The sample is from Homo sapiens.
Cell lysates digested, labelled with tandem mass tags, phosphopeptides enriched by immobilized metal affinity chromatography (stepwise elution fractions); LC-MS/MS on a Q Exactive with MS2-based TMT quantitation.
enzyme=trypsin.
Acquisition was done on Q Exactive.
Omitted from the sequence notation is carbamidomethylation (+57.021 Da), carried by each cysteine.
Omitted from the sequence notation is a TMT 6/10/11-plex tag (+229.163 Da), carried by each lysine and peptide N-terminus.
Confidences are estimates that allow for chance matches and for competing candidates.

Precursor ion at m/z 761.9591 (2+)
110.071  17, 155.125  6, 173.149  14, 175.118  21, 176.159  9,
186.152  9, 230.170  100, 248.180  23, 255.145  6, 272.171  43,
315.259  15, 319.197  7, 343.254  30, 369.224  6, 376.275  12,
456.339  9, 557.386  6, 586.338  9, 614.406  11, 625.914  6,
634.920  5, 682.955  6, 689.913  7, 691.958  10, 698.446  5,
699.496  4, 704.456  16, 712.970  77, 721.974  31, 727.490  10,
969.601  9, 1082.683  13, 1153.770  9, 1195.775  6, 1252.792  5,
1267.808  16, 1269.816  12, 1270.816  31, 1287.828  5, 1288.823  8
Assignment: LLTGIKS(ph)PR
Assignment confidence: 0.99
Formula: C60[13C]8H122N15[15N]2O19P
Theoretical neutral mass: 1521.9050 Da
Mass error: -0.9 ppm
Backbone bonds with an ion: 7 of 8
Order not fixed by the main ion series: K6-S7
Annotation:
ion	m/z
y1	175.12
whole tag	230.17
y2-NH3	255.15
y2	272.17
a1	315.26
b1	343.25
b2	456.34
b3	557.39
b4	614.41
b8-H3PO4²⁺	625.91
y4-H3PO4	698.45
a5	699.50
precursor-H3PO4²⁺	712.97
b5	727.49
y7-H3PO4	969.60
y8-H3PO4	1082.68
b7-H3PO4	1153.77